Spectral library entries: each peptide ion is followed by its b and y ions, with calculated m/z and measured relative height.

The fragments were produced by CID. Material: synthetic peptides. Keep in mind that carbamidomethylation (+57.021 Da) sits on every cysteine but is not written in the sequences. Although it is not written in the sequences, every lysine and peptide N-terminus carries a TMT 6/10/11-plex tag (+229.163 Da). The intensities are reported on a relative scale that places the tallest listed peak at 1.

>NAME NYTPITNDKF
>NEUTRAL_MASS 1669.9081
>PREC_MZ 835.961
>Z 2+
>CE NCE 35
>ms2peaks
1063.60 [1.00] = y7
523.34 [0.89] = y2
1148.58 [0.72] = b8
608.32 [0.62] = b3
753.42 [0.42] = b9 2+
507.28 [0.34] = b2
818.46 [0.34] = b5
1164.65 [0.24] = y8
344.21 [0.21] = b1
752.41 [0.19] = y4
853.46 [0.18] = y5
1327.71 [0.14] = y9
638.37 [0.06] = y3
1033.55 [0.06] = b7
919.51 [0.05] = b6
966.55 [0.03] = y6
705.38 [0.02] = b4
532.30 [0.01] = y7 2+
664.36 [0.01] = y9 2+
$$$$

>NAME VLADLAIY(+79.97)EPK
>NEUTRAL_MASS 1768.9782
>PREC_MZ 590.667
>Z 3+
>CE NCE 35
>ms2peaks
473.33 [1.00] = y2
812.51 [0.81] = b6
479.75 [0.50] = y5 2+
845.40 [0.38] = y4
925.59 [0.28] = b7
741.47 [0.16] = b5
376.28 [0.14] = y1
602.37 [0.11] = y3
515.26 [0.09] = y6 2+
571.81 [0.09] = y7 2+
237.17 [0.07] = y2 2+
628.39 [0.05] = b4
423.20 [0.03] = y4 2+
958.48 [0.03] = y5
1168.62 [0.03] = b8
1297.66 [0.03] = b9
301.69 [0.02] = y3 2+
513.36 [0.02] = b3
329.24 [0.01] = b1
629.32 [0.01] = y8 2+
$$$$

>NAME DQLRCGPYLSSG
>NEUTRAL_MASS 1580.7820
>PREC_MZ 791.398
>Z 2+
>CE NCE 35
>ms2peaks
666.85 [1.00] = b9 2+
710.37 [0.79] = b10 2+
610.31 [0.67] = b8 2+
1237.60 [0.47] = y11
345.20 [0.44] = b1
753.88 [0.22] = b11 2+
473.26 [0.16] = b2
1219.61 [0.16] = b8
586.34 [0.15] = b3
742.44 [0.14] = b4
996.46 [0.14] = y9
1109.54 [0.13] = y10
528.78 [0.09] = b7 2+
959.49 [0.08] = b6
480.25 [0.06] = b6 2+
1332.69 [0.06] = b9
623.30 [0.05] = y6
902.47 [0.05] = b5
680.33 [0.04] = y7
840.36 [0.04] = y8
363.19 [0.02] = y4
619.30 [0.02] = y11 2+
1056.55 [0.01] = b7
$$$$

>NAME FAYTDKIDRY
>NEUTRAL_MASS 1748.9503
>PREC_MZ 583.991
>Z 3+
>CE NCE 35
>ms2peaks
706.89 [1.00] = b8 2+
462.28 [0.64] = y5 2+
827.41 [0.28] = b5
338.18 [0.27] = y2
649.38 [0.14] = b7 2+
592.84 [0.07] = b6 2+
448.28 [0.05] = b2
687.37 [0.05] = y9 2+
377.24 [0.04] = b1
611.34 [0.04] = b3
519.79 [0.03] = y6 2+
651.85 [0.03] = y8 2+
566.29 [0.02] = y4
570.32 [0.02] = y7 2+
712.39 [0.02] = b4
453.21 [0.01] = y3
923.55 [0.01] = y5
$$$$

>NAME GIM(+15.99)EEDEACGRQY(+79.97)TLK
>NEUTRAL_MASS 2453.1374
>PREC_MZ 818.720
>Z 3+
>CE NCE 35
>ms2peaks
767.87 [1.00] = y10 2+
703.35 [0.60] = y9 2+
920.42 [0.60] = b6
747.33 [0.44] = b11 2+
1117.60 [0.35] = y6
587.81 [0.34] = y7 2+
376.28 [0.33] = y1
1049.47 [0.33] = b7
676.35 [0.17] = b4
805.40 [0.17] = b5
1039.94 [0.17] = b15 2+
559.30 [0.15] = y6 2+
590.41 [0.15] = y3
667.83 [0.14] = y8 2+
400.28 [0.12] = b2
489.36 [0.12] = y2
833.44 [0.11] = y4
932.88 [0.11] = b13 2+
1120.50 [0.10] = b8
1280.53 [0.10] = b9
547.31 [0.09] = b3
954.42 [0.09] = y13 2+
825.38 [0.08] = y11 2+
889.90 [0.08] = y12 2+
1027.94 [0.08] = y14 2+
961.50 [0.07] = y5
1084.48 [0.06] = y15 2+
287.19 [0.05] = b1
983.40 [0.04] = b14 2+
481.25 [0.03] = y5 2+
1337.56 [0.03] = b10
1174.62 [0.02] = y7
1334.65 [0.01] = y8
1405.69 [0.01] = y9
1493.66 [0.01] = b11
$$$$

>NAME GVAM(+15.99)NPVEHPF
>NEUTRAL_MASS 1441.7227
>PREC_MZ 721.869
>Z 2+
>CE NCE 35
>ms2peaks
590.80 [1.00] = b9 2+
1043.54 [0.54] = b8
1180.60 [0.22] = b9
263.14 [0.14] = y2
914.50 [0.14] = b7
639.33 [0.12] = b10 2+
457.30 [0.11] = b3
400.20 [0.08] = y3
604.33 [0.05] = b4
386.26 [0.04] = b2
529.24 [0.04] = y4
1057.48 [0.02] = y9
287.19 [0.01] = b1
839.40 [0.01] = y7
$$$$

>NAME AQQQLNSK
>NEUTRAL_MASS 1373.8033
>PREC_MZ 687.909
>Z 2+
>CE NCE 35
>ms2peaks
577.35 [1.00] = y3
376.28 [0.67] = y1
557.32 [0.59] = b3
818.49 [0.36] = y5
301.21 [0.35] = b1
429.27 [0.35] = b2
1074.61 [0.35] = y7
463.31 [0.34] = y2
798.47 [0.33] = b5
912.51 [0.33] = b6
946.55 [0.24] = y6
999.54 [0.18] = b7
537.81 [0.10] = y7 2+
345.72 [0.08] = y4 2+
409.75 [0.03] = y5 2+
473.78 [0.02] = y6 2+
690.43 [0.02] = y4
$$$$

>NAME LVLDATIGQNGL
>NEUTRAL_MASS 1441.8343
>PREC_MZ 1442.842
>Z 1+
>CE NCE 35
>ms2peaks
670.43 [1.00] = b4
842.52 [0.65] = b6
955.60 [0.43] = b7
741.47 [0.40] = b5
1140.68 [0.40] = b9
1254.73 [0.36] = b10
1012.62 [0.28] = b8
1311.75 [0.18] = b11
555.41 [0.14] = b3
442.32 [0.11] = b2
1001.53 [0.02] = y10
1100.59 [0.01] = y11
$$$$

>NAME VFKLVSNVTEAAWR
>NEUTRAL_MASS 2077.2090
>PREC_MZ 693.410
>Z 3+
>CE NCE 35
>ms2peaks
623.90 [1.00] = b7 2+
673.43 [0.93] = b8 2+
788.48 [0.93] = b10 2+
824.00 [0.93] = b11 2+
875.50 [0.84] = y13 2+
473.83 [0.76] = b4 2+
523.36 [0.73] = b5 2+
1033.51 [0.73] = y9
859.52 [0.71] = b12 2+
503.27 [0.56] = y4
733.36 [0.44] = y6
566.79 [0.42] = y10 2+
417.29 [0.40] = b3 2+
723.96 [0.36] = b9 2+
952.56 [0.29] = b13 2+
946.65 [0.27] = b4
329.24 [0.22] = b1
1132.75 [0.22] = b6
832.43 [0.16] = y7
632.32 [0.13] = y5
801.96 [0.13] = y12 2+
833.56 [0.13] = b3
476.31 [0.09] = b2
1245.66 [0.09] = y11
1246.79 [0.09] = b7
1045.72 [0.07] = b5
361.20 [0.04] = y2
416.72 [0.04] = y7 2+
432.24 [0.04] = y3
$$$$

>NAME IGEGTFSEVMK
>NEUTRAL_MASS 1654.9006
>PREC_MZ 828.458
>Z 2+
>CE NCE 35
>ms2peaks
1313.66 [1.00] = y10
1127.60 [0.93] = y8
529.32 [0.72] = b3
606.38 [0.71] = y3
1050.53 [0.70] = b8
507.32 [0.64] = y2
376.28 [0.56] = y1
1149.60 [0.53] = b9
969.53 [0.43] = y6
1280.64 [0.39] = b10
343.25 [0.36] = b1
687.39 [0.30] = b5
834.46 [0.24] = b6
400.28 [0.22] = b2
735.43 [0.22] = y4
921.49 [0.21] = b7
586.34 [0.20] = b4
1070.58 [0.18] = y7
1256.64 [0.14] = y9
$$$$

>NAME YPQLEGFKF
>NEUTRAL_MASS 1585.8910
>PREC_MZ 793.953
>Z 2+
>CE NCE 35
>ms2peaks
1194.67 [1.00] = y8
393.23 [0.54] = b1
711.41 [0.47] = b8 2+
727.43 [0.35] = y4
860.47 [0.19] = b5
856.48 [0.17] = y5
969.56 [0.15] = y6
523.34 [0.12] = y2
618.34 [0.08] = b3
731.43 [0.07] = b4
597.84 [0.06] = y8 2+
670.41 [0.05] = y3
1064.56 [0.05] = b7
917.49 [0.03] = b6
1097.62 [0.03] = y7
490.29 [0.02] = b2
364.22 [0.01] = y4 2+
$$$$

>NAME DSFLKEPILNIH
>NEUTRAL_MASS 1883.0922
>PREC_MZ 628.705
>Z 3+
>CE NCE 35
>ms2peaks
808.48 [1.00] = b10 2+
865.02 [0.75] = b11 2+
694.91 [0.29] = b8 2+
589.84 [0.24] = b6 2+
751.46 [0.23] = b9 2+
525.32 [0.06] = b5 2+
706.42 [0.03] = y6
269.16 [0.02] = y2
345.20 [0.02] = b1
383.20 [0.02] = y3
496.29 [0.02] = y4
638.37 [0.02] = b7 2+
770.46 [0.02] = y11 2+
579.30 [0.01] = b3
609.37 [0.01] = y5
$$$$